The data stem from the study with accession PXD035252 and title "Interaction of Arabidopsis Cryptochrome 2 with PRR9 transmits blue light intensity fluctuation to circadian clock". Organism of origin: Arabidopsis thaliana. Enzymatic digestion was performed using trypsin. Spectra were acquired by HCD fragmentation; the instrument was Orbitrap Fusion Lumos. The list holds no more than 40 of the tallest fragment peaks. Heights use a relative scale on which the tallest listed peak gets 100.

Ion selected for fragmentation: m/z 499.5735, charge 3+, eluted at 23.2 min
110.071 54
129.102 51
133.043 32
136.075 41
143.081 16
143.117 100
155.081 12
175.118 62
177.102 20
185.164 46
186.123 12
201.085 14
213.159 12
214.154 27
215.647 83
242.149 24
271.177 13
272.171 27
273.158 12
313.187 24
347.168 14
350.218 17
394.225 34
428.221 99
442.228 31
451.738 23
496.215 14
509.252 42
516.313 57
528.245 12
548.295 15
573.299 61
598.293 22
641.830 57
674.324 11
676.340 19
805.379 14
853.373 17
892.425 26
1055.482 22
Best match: [Carbamidomethyl]-IAAEYSEC[Carbamidomethyl]PSGKK (70%); or something unlisted (30%)
Measured neutral mass: 1495.699 Da
Ion assignments:
110.071 54 ?
129.102 51 y1-H2O
133.043 32 Imm-C(cam)
136.075 41 Imm-Y
143.081 16 ?
143.117 100 a1
155.081 12 ?
175.118 62 ?
177.102 20 ?
185.164 46 ?
186.123 12 ?
201.085 14 ?
213.159 12 ?
214.154 27 a2
215.647 83 ?
242.149 24 b2
271.177 13 ?
272.171 27 ?
273.158 12 ?
313.187 24 b3
347.168 14 ?
350.218 17 ?
394.225 34 ?
428.221 99 ?
442.228 31 b4
451.738 23 ?
496.215 14 ?
509.252 42 ?
516.313 57 y5
528.245 12 y9++
548.295 15 ?
573.299 61 ?
598.293 22 ?
641.830 57 ?
674.324 11 ?
676.340 19 y6
805.379 14 y7
853.373 17 ?
892.425 26 y8
1055.482 22 y9